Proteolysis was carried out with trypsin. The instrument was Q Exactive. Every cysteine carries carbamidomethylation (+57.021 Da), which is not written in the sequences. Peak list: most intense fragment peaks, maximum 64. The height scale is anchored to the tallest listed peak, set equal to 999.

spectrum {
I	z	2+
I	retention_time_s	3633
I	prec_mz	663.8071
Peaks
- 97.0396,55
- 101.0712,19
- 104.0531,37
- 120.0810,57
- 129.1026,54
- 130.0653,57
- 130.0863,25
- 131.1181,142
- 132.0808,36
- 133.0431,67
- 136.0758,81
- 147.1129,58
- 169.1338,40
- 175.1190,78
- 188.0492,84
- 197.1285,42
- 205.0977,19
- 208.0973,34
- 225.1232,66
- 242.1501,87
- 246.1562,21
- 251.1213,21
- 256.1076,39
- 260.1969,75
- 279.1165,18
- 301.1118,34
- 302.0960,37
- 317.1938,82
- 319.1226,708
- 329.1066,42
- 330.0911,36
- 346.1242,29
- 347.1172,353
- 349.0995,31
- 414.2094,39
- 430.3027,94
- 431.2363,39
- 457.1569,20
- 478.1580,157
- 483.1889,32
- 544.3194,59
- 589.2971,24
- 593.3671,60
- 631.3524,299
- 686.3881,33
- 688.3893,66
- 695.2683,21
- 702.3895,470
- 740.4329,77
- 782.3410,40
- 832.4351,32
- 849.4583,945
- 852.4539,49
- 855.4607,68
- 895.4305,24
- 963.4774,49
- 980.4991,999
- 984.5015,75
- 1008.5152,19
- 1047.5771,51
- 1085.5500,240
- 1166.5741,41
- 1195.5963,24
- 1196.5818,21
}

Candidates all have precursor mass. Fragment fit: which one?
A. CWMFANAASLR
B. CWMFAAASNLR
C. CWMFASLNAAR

(C)
Matched b and y fragment ions: 8 for A, 8 for B and 12 for C.

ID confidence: confident, 99%
Peak assignments: 980.4991: y9, 849.4583: y8, 319.1226: a2, 702.3895: y7, 347.1172: b2, 631.3524: y6, 478.1580: b3, 317.1938: y3, 175.1190: y1, 133.0431: a1, 544.3194: y5, 120.0810: imm. F, 963.4774: y9-NH3, 329.1066: b2-H2O, 1166.5741: y10, 431.2363: y4, 414.2094: y4-NH3, 104.0531: imm. M, 832.4351: y8-NH3, 246.1562: y2, 251.1213: internal MF-CO, 279.1165: internal MF
Likely co-fragmented peptide: LQTEDFYGILK, 2+, precursor 663.85. Ions: 147.1129: y1, 242.1501: b2, 260.1969: y2, 430.3027: y4, 593.3671: y5, 740.4329: y6, 855.4607: y7, 984.5015: y8, 1085.5500: y9